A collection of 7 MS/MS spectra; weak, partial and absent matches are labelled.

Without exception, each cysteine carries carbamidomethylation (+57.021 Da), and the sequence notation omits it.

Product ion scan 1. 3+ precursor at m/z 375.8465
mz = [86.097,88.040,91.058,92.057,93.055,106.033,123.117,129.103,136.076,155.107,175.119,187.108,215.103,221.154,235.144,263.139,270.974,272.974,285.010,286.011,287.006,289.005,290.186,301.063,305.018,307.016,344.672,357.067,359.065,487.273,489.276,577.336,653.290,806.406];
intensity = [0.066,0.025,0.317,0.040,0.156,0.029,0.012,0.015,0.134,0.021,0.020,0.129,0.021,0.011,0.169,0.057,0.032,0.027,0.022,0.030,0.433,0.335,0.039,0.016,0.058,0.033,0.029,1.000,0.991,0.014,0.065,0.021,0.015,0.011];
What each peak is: -
Ranked matches: not identified

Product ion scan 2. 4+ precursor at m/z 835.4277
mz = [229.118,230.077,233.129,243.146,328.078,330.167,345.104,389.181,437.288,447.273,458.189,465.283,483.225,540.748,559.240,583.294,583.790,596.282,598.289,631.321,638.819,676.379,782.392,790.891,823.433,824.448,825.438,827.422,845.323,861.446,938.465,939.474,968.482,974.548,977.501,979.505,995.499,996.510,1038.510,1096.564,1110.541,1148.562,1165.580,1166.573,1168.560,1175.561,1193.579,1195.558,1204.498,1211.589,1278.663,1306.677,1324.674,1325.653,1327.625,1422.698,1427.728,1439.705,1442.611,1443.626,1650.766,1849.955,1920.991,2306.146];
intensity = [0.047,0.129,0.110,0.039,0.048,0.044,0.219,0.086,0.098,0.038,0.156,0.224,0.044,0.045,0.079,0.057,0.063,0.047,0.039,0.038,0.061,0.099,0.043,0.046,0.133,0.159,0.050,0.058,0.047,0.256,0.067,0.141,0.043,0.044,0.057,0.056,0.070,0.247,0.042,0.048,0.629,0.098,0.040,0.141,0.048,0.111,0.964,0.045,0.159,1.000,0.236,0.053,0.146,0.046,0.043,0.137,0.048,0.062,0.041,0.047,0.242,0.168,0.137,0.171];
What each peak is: 782.392 y7+, 1422.698 y13+, 790.891 y15++, 1849.955 y18+, 1920.991 y19+, 996.510 y20++, 2306.146 y24+, 1148.562 b11+, 638.819 y12-NH3++, 1306.677 y27-H2O++
Ranked matches:
* VQPQAGQNPIDAGAAAGVLSAEQAQALHQAEAAR - about even, 60%

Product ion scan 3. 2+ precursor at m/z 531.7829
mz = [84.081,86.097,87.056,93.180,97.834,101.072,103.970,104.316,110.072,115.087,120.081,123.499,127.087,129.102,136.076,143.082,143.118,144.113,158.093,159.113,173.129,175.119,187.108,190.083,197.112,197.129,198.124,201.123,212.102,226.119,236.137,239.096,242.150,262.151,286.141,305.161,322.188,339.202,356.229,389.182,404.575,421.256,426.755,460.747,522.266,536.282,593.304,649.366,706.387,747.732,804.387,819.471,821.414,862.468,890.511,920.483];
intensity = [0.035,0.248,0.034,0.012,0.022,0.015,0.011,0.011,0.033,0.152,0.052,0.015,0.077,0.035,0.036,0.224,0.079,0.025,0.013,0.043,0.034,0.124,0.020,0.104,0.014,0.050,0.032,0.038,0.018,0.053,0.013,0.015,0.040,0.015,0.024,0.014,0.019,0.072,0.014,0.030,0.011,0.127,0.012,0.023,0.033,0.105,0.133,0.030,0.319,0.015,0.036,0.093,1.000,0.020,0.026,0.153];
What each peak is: -
Ranked matches: unidentified

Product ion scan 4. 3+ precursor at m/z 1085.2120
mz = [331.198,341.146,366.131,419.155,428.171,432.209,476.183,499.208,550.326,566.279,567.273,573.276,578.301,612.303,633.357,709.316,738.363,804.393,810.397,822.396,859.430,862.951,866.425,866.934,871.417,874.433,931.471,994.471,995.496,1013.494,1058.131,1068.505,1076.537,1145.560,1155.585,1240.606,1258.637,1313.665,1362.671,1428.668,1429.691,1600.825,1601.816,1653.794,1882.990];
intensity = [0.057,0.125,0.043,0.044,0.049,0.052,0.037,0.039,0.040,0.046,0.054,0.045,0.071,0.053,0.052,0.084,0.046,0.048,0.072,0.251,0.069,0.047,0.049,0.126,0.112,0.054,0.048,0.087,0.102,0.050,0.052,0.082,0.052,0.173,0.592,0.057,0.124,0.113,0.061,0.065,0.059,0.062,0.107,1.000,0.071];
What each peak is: 1155.585 y10+, 578.301 y10++, 1313.665 y12+, 1428.668 y13+, 1653.794 y15+, 709.316 b6+, 822.396 b7+, 1145.560 b10+, 573.276 b10++, 1258.637 b11+, 1600.825 b14+, 804.393 b7-H2O+, 1240.606 b11-H2O+, 341.146 int. PQD, 550.326 int. PPELL, 1601.816 b14+ M+1
Ranked matches:
* EVHIDDLPPELLTQPQDSAPAANWEQALR - highly likely, 90%
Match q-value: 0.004

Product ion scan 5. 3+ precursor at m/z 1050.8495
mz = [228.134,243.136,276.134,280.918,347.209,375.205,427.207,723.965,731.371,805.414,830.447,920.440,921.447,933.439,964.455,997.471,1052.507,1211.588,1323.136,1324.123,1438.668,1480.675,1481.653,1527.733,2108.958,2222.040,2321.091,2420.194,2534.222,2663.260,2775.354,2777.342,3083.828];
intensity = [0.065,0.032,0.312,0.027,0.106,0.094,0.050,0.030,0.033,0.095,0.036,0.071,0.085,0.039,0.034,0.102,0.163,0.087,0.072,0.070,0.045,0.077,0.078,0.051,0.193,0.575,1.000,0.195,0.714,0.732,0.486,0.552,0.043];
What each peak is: 805.414 y7+, 920.440 y8+, 1480.675 y13+, 997.471 y17++, 2108.958 y18+, 2222.040 y19+, 2321.091 y20+, 2420.194 y21+, 2534.222 y22+, 2663.260 y23+, 276.134 b3+, 375.205 b4+, 731.371 b7+, 830.447 b8+, 1324.123 b24++, 2775.354 b25+, 1323.136 y23-H2O++, 347.209 a4+, 228.134 int. GAV, 243.136 int. LE
Ranked matches:
* FGAVLENVVLDEERVPNYADDSLTQNSR - almost certain, 99%
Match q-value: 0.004
Species: Pseudomonas aeruginosa

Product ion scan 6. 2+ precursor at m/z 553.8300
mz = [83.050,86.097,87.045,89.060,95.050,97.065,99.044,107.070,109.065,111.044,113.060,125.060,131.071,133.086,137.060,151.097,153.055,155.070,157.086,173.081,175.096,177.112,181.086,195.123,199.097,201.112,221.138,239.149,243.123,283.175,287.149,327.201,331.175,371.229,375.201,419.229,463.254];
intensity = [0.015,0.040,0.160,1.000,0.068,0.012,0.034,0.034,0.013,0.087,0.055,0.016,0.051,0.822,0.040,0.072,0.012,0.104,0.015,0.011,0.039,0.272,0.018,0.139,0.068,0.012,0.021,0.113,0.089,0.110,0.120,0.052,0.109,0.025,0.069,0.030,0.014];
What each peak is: -
Ranked matches: unassigned

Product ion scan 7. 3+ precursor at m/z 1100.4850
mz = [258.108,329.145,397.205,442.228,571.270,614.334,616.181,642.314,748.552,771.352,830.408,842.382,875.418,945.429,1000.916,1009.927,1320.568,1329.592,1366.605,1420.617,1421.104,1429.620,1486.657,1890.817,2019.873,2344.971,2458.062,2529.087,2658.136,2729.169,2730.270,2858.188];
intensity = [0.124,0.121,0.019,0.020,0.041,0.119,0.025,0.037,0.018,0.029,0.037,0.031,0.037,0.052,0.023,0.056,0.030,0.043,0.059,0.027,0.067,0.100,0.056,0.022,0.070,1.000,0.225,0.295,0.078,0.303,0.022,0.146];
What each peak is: 614.334 y5+, 830.408 y7+, 945.429 y8+, 1009.927 y17++, 2344.971 y20+, 2458.062 y21+, 2529.087 y22+, 2658.136 y23+, 2729.169 y24+, 2858.188 y25+, 1429.620 y25++, 258.108 b3+, 329.145 b4+, 442.228 b5+, 571.270 b6+, 642.314 b7+, 771.352 b8+, 842.382 b9+, 1000.916 y17-H2O++, 1320.568 y23-H2O++, 1420.617 y25-H2O++, 1421.104 y25-NH3++
Ranked matches:
* DAAALEAEALPNDESLEQDEQDDTDGERPR - highly likely, 90%
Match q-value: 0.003
Species: Pseudomonas aeruginosa

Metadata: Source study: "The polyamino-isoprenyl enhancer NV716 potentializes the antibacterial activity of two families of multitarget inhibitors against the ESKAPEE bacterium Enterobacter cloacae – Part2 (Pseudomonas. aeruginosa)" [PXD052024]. The sample under study is from Pseudomonas aeruginosa BWHPSA046. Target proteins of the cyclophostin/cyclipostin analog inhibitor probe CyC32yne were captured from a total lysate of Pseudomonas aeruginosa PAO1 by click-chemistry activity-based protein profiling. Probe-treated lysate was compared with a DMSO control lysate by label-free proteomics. Lysate (1 mg/mL) incubated with CyC32yne 200 µM or DMSO overnight; click reaction with desthiobiotin-PEG3-azide; acetone precipitation; streptavidin enrichment; in-gel trypsin digestion; nanoLC-MS/MS on Q Exactive Plus (HCD). Enzymatic digestion was performed using trypsin. Source instrument: Q Exactive Plus. Peaks come from MaxQuant's processed lists, in which most multiply charged fragments are given as 1+.